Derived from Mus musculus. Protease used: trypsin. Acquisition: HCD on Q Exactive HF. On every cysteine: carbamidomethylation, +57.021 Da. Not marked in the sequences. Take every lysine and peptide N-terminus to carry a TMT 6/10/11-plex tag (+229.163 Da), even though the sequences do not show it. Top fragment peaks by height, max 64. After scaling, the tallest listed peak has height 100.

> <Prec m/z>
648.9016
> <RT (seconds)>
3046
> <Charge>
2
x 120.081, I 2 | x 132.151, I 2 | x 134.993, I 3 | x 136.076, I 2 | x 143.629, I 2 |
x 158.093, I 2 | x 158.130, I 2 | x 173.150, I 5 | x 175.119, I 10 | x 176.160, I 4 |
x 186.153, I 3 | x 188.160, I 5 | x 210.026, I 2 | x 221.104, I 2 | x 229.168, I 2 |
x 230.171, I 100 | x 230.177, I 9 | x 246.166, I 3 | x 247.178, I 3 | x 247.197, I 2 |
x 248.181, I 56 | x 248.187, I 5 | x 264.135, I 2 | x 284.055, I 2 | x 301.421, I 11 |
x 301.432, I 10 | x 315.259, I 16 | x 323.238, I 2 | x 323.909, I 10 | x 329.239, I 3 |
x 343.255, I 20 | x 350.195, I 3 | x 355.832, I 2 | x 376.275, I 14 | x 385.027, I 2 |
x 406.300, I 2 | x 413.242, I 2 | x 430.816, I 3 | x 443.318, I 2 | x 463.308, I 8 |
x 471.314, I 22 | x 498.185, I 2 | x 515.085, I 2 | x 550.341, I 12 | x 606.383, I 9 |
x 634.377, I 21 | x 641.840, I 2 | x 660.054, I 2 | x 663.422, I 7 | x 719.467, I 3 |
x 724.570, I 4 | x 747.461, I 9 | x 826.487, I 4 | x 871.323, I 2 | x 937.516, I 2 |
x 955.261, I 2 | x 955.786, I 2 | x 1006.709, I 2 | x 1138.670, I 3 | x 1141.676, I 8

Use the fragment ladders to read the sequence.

The 2+ precursor at m/z 648.9016 corresponds to a neutral mass of 1295.789 Da.

In the y series, reading runs from the C-terminus and begins at water plus a proton (19.018):
y1 376.275: +357.257 = K(+229.16)
y2 463.308: +87.033 = S
y3 550.341: +87.033 = S
y4 663.422: +113.081 = L/I
y5 826.487: +163.065 = Y
Intact peptide (MH+) less the final y ion: 470.31 = a mass that would fit L/I + Q, after taking off the terminal +229.16

Here is the b series, read from the N-terminus and starting from a proton (1.007):
b1 343.255: +342.248 = L/I with the terminal +229.16
b2 471.314: +128.059 = Q
b3 634.377: +163.063 = Y
b4 747.461: +113.084 = L/I
The whole peptide (MH+ - H2O) lies 531.32 above the last b ion, matching a gap that this step does not resolve

With a calculated mass of 1295.785 Da, LQYLSSK is the matched peptide. Note that the steps do not separate L from I.

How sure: near certain, 99%
Peaks accounted for: 230.17 whole tag | 471.31 b2 | 634.38 b3 | 343.26 b1 | 315.26 a1 | 376.28 y1 | 550.34 y3 | 747.46 b4 | 606.38 a3 | 463.31 y2 | 663.42 y4 | 826.49 y5 | 719.47 a4 | 443.32 a2 | 937.52 y6-NH3 | 136.08 immonium Y